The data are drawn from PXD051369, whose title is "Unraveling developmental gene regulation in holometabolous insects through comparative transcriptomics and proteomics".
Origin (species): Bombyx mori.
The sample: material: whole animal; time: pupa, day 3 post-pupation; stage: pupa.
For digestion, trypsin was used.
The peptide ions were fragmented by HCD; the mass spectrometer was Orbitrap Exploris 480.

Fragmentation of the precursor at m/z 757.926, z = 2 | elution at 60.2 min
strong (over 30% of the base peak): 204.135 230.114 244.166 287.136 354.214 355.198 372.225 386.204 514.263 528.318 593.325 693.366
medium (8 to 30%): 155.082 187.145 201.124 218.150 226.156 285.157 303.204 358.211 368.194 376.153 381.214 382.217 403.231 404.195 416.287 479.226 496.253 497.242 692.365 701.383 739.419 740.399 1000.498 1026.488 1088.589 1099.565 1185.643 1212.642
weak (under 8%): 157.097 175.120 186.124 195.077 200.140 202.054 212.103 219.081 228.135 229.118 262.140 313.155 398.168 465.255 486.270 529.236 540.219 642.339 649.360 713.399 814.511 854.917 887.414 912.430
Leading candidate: LSQDEKADLVIVGK, 90%
Mods: none; Elemental formula: C66H115N17O23; Share of listed intensity explained: 14%; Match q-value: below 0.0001; Taxon: Bombyx mori; Residues the ladder does not order: Q3-K6, A7-D8, G13-K14
Annotated peaks:
186.124	y2-H2O
201.124	b2
204.135	y2
303.204	y3
416.287	y4
649.360	y12-NH3^2+
701.383	y13^2+
814.511	y8
887.414	b8
1000.498	b9
1099.565	b10
1212.642	b11